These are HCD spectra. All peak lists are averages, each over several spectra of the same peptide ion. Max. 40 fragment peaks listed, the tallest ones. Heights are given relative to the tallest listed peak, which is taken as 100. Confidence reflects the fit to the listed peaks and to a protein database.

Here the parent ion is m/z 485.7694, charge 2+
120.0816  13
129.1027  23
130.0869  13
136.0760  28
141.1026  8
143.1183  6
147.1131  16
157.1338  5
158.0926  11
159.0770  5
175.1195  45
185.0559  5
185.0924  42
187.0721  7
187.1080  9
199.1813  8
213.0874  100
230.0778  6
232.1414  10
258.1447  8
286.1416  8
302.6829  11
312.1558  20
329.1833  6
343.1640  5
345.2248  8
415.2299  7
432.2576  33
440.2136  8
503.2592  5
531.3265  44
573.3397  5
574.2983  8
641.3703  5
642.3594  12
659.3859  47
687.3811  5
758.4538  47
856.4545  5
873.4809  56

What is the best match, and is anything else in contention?
PDVQVSGIR
How sure: 0.99

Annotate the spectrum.
158.0926: y1-17, 175.1195: y1, 185.0924: a2, 187.1080: int(VS), 213.0874: b2, 258.1447: int(SGI), 312.1558: b3, 343.1640: int(DVQ), 345.2248: y3, 415.2299: y4-17, 432.2576: y4, 440.2136: b4, 531.3265: y5, 641.3703: y6-18, 642.3594: y6-17, 659.3859: y6, 758.4538: y7, 856.4545: y8-17, 873.4809: y8

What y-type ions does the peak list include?
y1, y3, y4, y5, y6, y7 and y8.

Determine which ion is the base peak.
m/z 213.0874 corresponds to b2, i.e. the first 2 residues (PD), charge 1+.

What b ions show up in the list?
b2, b3 and b4.